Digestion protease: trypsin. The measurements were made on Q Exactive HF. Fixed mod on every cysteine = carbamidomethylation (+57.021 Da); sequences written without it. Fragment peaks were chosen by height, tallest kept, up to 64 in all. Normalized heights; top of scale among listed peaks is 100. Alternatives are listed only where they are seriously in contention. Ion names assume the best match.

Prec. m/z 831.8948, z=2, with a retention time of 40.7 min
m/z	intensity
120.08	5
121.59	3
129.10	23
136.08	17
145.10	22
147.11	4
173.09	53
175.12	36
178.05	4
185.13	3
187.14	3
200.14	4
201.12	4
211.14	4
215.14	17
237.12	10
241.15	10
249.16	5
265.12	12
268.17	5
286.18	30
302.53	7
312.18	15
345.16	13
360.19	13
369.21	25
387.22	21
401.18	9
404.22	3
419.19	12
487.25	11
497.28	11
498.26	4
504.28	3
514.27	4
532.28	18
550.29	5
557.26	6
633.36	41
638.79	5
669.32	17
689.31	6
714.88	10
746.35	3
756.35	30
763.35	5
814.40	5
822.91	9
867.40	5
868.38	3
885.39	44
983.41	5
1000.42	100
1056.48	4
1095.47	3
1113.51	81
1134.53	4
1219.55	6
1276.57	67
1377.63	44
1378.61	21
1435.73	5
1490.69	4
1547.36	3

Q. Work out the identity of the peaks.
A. 1000.42 [y8]; 1113.51 [y9]; 1276.57 [y10]; 173.09 [b2]; 885.39 [y7]; 1377.63 [y11]; 175.12 [y1]; 286.18 [b3]; 756.35 [y6]; 369.21 [b4-H2O]; 145.10 [a2]; 387.22 [b4]; 532.28 [b5-H2O]; 215.14 [internal IT]; 669.32 [y5]; 136.08 [imm Y]; 312.18 [y2]; 265.12 [internal TY]; 237.12 [internal TY-CO]; 557.26 [y9^2+]; 689.31 [y11^2+]; 268.17 [b3-H2O]; 550.29 [b5]; 638.79 [y10^2+]; 498.26 [y3]; 187.14 [internal IT-CO]; 185.13 [internal AI]

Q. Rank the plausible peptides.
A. TAITYIDESGNWHR (confidence 0.99)

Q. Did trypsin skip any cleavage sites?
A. Zero missed sites.

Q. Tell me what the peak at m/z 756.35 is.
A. What appears at m/z 756.35 is y6, namely the last 6 residues (SGNWHR), charge 1+.